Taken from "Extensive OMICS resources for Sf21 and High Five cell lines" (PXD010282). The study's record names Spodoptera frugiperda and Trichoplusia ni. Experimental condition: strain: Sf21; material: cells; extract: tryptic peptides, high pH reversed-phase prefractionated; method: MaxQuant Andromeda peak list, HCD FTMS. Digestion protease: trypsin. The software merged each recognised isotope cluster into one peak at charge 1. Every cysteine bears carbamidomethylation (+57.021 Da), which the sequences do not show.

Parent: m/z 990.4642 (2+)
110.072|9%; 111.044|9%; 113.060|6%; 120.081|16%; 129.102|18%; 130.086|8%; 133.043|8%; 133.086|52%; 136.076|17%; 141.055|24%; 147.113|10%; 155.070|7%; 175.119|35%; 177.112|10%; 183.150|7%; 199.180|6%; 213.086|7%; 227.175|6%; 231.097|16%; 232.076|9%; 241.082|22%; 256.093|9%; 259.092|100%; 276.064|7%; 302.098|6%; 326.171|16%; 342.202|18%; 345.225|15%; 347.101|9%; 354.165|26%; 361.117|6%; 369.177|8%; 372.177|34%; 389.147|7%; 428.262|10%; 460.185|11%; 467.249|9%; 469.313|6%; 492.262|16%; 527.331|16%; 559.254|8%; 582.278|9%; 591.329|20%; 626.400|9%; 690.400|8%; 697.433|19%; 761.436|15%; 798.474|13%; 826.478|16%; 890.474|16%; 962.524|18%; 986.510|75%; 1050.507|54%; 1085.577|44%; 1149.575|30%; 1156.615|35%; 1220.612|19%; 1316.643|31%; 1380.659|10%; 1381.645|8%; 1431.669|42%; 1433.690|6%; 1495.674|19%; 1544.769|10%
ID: EEILDCAVCEAVVM[+15.9949]AVR [high, 99%]
Mods: oxidation on M14 | Molecular formula: C81H138N22O29S3 | Calculated mass: 1978.9162 Da | Precursor error: -1.2 ppm | Backbone bonds with an ion: 13 of 16 | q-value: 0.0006 | Measured neutral mass: 1978.914 Da
Annotation: y1 at 175.119 | y3 at 345.225 | y4 at 492.262 | y5 at 591.329 | y6 at 690.400 | y7 at 761.436 | y8 at 890.474 | y9 at 1050.507 | y10 at 1149.575 | y11 at 1220.612 | y13 at 1495.674 | b2 at 259.092 | b3 at 372.177 | y4-CH4SO at 428.262 | y5-CH4SO at 527.331 | y6-CH4SO at 626.400 | y7-CH4SO at 697.433 | y8-CH4SO at 826.478 | y9-CH4SO at 986.510 | y10-CH4SO at 1085.577 | y11-CH4SO at 1156.615 | y12-CH4SO at 1316.643 | y13-CH4SO at 1431.669 | b2-H2O at 241.082 | b3-H2O at 354.165 | b4-H2O at 467.249 | b5-H2O at 582.278 | a2 at 231.097 | int. IL-CO at 199.180 | int. IL at 227.175 | int. CA at 232.076 | int. DC at 276.064 | int. ILD at 342.202 | int. DCA at 347.101 | int. CEA at 361.117 | int. LDC at 389.147 | int. LDCA at 460.185 | immonium C(cam) at 133.043